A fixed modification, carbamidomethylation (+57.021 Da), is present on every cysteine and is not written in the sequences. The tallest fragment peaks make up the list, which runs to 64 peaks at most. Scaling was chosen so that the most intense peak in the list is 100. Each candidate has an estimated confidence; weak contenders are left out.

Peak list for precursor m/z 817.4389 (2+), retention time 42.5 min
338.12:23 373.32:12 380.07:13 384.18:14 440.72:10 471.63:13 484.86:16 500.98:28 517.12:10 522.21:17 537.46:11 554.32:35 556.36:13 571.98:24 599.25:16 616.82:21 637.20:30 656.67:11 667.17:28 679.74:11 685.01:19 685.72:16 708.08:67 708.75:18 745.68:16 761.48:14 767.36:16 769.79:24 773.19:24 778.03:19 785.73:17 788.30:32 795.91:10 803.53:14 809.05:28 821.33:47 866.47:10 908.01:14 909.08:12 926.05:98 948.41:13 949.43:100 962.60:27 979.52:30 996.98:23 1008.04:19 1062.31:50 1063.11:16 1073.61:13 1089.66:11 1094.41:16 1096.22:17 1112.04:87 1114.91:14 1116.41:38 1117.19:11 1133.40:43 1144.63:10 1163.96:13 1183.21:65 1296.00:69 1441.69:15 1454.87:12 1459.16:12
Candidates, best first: {"LSGDQAIQIADALYR": "99%"}
Mods: none; Molecular formula: C71H116N20O24; Theoretical neutral mass: 1632.8471 Da; Error: +9.9 ppm; Intensity explained: 42%; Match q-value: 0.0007
Peak assignments:
338.12: y2
500.98: b5
522.21: y4
571.98: b6
637.20: y5
667.17: b7-H2O
685.01: b7
708.08: y6
821.33: y7
926.05: b9
949.43: y8
1062.31: y9
1063.11: y9 isotope
1094.41: b11-H2O
1133.40: y10
1183.21: b12

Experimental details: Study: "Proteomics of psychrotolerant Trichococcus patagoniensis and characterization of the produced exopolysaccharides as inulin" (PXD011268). The sample was prepared from Trichococcus patagoniensis. Sample details: strain: DSM 18806T; material: cells; treatment: growth at 0 °C; extract: French press lysate, in-gel tryptic digest; fraction: gel slice b. Peptides were generated by digestion with trypsin. Setup: LTQ Orbitrap, CID. Fragment masses are of low resolution, good to about 0.5 m/z.